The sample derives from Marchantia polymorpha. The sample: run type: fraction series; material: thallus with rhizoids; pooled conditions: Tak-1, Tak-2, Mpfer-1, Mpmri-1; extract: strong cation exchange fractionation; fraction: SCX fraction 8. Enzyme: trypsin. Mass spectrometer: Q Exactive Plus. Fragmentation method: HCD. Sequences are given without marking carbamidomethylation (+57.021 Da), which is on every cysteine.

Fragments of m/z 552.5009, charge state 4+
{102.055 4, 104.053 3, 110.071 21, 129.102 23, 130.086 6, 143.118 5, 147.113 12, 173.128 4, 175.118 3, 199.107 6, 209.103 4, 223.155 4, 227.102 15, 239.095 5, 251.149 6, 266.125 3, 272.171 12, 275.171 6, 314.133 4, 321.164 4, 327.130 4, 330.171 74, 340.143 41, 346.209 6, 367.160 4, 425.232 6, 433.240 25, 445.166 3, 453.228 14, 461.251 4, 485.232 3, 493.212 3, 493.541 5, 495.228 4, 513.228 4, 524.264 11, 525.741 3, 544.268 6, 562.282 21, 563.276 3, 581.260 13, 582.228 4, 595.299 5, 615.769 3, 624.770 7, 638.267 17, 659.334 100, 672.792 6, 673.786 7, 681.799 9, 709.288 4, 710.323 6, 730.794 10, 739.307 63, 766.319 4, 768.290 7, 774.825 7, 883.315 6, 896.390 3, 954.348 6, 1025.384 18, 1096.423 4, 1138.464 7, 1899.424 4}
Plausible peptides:
* MAHIAAN(deam)GEHQSNDAPESAGAK | 0.98
Mods: deamidation on N7
Chemical formula: C89H139N29O35S
Calculated monoisotopic mass: 2205.9709 Da
Precursor error: +1.6 ppm
Intensity explained: 80%
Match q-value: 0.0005
Precursor neutral mass: 2205.974 Da
Stretches of unproven order: M1-H3, G8-E9, H10-Q11, G20-A21
Explained peaks:
102.055 → immonium E
104.053 → immonium M
110.071 → immonium H
129.102 → y1-H2O
130.086 → y1-NH3
147.113 → y1
199.107 → int PE-CO
209.103 → int AH
223.155 → int HI-CO
227.102 → int PE
251.149 → int HI
266.125 → int HQ
275.171 → y3
314.133 → int PES
321.164 → y7-H2O^2+
330.171 → y7^2+
340.143 → b3
346.209 → y4
425.232 → a4
433.240 → y5
445.166 → int QSND
453.228 → b4
493.212 → b14^3+
513.228 → int PESAGA
524.264 → b5
544.268 → y6-H2O
562.282 → y6
581.260 → b11^2+
595.299 → b6
615.769 → b12-H2O^2+
624.770 → b12^2+
659.334 → y7
672.792 → b13-H2O^2+
681.799 → b13^2+
710.323 → b7
730.794 → b14-NH3^2+
739.307 → b14^2+
766.319 → b15-NH3^2+
774.825 → b15^2+
896.390 → b9